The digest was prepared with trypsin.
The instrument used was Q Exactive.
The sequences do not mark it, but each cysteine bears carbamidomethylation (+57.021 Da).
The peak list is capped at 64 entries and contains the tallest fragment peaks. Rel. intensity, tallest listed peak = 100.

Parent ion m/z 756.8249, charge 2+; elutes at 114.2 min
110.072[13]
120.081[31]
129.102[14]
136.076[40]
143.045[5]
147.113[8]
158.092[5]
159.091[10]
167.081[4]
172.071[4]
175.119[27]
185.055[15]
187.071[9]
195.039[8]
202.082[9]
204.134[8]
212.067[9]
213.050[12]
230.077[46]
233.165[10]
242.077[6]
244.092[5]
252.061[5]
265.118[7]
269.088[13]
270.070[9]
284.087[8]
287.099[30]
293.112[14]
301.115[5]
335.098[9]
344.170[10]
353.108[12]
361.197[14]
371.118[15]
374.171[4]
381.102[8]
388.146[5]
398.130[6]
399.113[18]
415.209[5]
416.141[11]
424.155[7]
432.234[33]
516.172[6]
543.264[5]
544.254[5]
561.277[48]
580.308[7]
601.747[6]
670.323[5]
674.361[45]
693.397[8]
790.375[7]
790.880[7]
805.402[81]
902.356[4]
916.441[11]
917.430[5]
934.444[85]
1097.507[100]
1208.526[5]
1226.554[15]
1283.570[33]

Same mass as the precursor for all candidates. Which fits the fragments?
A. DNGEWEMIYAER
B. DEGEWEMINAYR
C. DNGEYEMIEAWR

C. Matching b and y ions: 7 for A, 1 for B and 13 for C.

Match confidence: near certain
Annotation: 136.08 is immonium Y | 158.09 is y1-NH3 | 159.09 is immonium W | 172.07 is internal NG | 175.12 is y1 | 187.07 is internal GE | 202.08 is a2 | 212.07 is b2-H2O | 213.05 is b2-NH3 | 230.08 is b2 | 265.12 is internal EY-CO | 269.09 is b3-H2O | 270.07 is b3-NH3 | 287.10 is b3 | 293.11 is internal EY | 301.12 is internal NGE | 344.17 is y2-NH3 | 361.20 is y2 | 388.15 is a4 | 398.13 is b4-H2O | 399.11 is b4-NH3 | 415.21 is y3-NH3 | 416.14 is b4 | 424.16 is internal YEM | 432.23 is y3 | 543.26 is y4-H2O | 544.25 is y4-NH3 | 561.28 is y4 | 674.36 is y5 | 805.40 is y6 | 916.44 is y7-H2O | 934.44 is y7 | 1097.51 is y8 | 1226.55 is y9 | 1283.57 is y10